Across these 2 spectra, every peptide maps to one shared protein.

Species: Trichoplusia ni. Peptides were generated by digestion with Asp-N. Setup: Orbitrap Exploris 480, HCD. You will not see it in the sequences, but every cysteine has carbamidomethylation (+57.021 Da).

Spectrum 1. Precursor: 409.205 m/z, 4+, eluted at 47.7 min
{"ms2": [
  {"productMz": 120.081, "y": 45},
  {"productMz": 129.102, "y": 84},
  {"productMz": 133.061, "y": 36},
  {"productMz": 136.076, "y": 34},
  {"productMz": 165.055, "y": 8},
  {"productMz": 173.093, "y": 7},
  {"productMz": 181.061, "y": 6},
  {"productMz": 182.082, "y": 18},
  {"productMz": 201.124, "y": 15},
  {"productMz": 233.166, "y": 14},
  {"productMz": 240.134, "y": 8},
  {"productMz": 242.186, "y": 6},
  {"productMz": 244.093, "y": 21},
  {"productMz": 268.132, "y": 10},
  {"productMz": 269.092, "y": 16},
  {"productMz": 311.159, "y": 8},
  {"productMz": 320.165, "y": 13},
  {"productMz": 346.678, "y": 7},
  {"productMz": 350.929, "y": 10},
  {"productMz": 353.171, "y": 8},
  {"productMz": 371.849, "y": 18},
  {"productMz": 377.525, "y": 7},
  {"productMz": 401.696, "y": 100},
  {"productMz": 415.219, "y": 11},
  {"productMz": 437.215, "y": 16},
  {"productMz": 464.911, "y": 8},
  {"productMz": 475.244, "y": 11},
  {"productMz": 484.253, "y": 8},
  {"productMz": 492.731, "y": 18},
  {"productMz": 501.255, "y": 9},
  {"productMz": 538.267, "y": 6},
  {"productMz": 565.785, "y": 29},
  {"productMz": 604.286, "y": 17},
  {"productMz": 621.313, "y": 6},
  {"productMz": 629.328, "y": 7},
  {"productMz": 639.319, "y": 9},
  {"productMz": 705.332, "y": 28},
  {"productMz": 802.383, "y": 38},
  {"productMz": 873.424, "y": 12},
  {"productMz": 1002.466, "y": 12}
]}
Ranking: {"DQFLKEAPTERHY": 0.99}
Matched peaks:
401.696	y6^2
120.081	F immonium
802.383	y6
136.076	Y immonium
565.785	y9^2
705.332	y5
244.093	b2
182.082	y1
492.731	y8-H2O^2
604.286	y4
437.215	y7^2
1002.466	y8
873.424	y7
475.244	y3
415.219	y10^3
268.132	y6^3
353.171	y5^2
484.253	PTER internal
377.525	y9^3
242.186	LK internal
621.313	PTERH internal

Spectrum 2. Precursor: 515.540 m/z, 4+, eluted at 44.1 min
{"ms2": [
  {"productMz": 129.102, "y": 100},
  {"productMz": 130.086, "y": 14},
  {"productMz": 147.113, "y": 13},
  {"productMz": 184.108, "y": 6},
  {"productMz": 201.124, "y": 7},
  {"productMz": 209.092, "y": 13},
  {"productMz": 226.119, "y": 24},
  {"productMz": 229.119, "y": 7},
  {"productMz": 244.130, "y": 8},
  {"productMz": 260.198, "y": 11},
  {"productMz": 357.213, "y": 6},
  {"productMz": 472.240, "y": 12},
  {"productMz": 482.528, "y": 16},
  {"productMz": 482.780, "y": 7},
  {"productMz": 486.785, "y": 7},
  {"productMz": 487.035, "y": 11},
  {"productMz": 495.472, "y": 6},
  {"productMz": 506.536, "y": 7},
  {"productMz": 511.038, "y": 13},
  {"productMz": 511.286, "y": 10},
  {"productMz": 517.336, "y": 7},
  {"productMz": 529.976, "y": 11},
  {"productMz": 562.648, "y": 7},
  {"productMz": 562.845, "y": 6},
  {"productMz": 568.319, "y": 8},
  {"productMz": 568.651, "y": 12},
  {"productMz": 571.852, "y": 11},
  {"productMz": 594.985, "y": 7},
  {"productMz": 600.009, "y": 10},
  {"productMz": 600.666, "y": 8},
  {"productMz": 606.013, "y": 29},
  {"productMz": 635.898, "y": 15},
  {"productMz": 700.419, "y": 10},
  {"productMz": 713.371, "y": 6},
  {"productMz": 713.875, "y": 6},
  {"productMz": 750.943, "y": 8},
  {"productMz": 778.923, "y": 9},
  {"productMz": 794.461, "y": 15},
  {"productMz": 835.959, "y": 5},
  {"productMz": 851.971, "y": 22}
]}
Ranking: {"DKIDSTEKLRLQDKELK": 0.99}
Matched peaks:
129.102	y1-H2O
606.013	y15^3
226.119	b2-H2O
851.971	y14^2
794.461	y13^2
635.898	y10^2
130.086	y1-NH3
511.038	parent-H2O^4
147.113	y1
568.651	y14^3+i
472.240	b4
529.976	y13^3
487.035	y16^4+i
260.198	y2
571.852	y9^2
700.419	y11^2
511.286	parent-NH3^4
568.319	y14^3
244.130	b2
750.943	y12^2
229.119	ID internal
517.336	y4
486.785	y16^4
201.124	ID-CO internal
357.213	b3
562.845	y9-H2O^2
835.959	b14^2

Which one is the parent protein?
non-specific serine/threonine protein kinase (LOC113507599, A0A7E5WZD4).